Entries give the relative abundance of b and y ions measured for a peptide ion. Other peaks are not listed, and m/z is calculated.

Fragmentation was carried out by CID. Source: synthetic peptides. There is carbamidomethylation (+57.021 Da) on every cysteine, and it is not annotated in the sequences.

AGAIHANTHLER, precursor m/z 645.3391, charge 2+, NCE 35
> 200.10  4 <b3>
> 304.16  5 <y2>
> 313.19  2 <b4>
> 417.25  9 <y3>
> 420.72  2 <y7++>
> 450.25  28 <b5>
> 489.25  100 <y8++>
> 493.76  6 <b10++>
> 521.28  25 <b6>
> 545.79  23 <y9++>
> 554.30  14 <y4>
> 558.28  3 <b11++>
> 581.31  8 <y10++>
> 609.82  9 <y11++>
> 635.33  12 <b7>
> 655.35  13 <y5>
> 736.37  6 <b8>
> 769.40  51 <y6>
> 840.43  92 <y7>
> 873.43  7 <b9>
> 977.49  65 <y8>
> 986.52  7 <b10>
> 1090.58  3 <y9>
> 1115.56  10 <b11>

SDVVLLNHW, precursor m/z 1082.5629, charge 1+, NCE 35
> 342.16  12 <y2>
> 401.20  4 <b4>
> 456.20  22 <y3>
> 514.29  9 <b5>
> 569.28  11 <y4>
> 627.37  12 <b6>
> 682.37  25 <y5>
> 741.41  9 <b7>
> 781.44  11 <y6>
> 878.47  100 <b8>
> 880.50  44 <y7>

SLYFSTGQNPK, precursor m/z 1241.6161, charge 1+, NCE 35
> 358.21  15 <y3>
> 364.19  11 <b3>
> 486.27  14 <y4>
> 511.26  16 <b4>
> 543.29  71 <y5>
> 598.29  13 <b5>
> 644.34  76 <y6>
> 699.33  9 <b6>
> 731.37  100 <y7>
> 756.36  8 <b7>
> 878.44  91 <y8>
> 884.41  28 <b8>
> 998.46  69 <b9>
> 1041.50  91 <y9>
> 1095.51  11 <b10>
> 1154.58  6 <y10>

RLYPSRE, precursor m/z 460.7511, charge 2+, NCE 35
> 244.63  6 <y4++>
> 270.19  6 <b2>
> 387.22  100 <b6++>
> 433.26  53 <b3>
> 488.25  19 <y4>
> 617.34  19 <b5>
> 651.31  25 <y5>
> 764.39  31 <y6>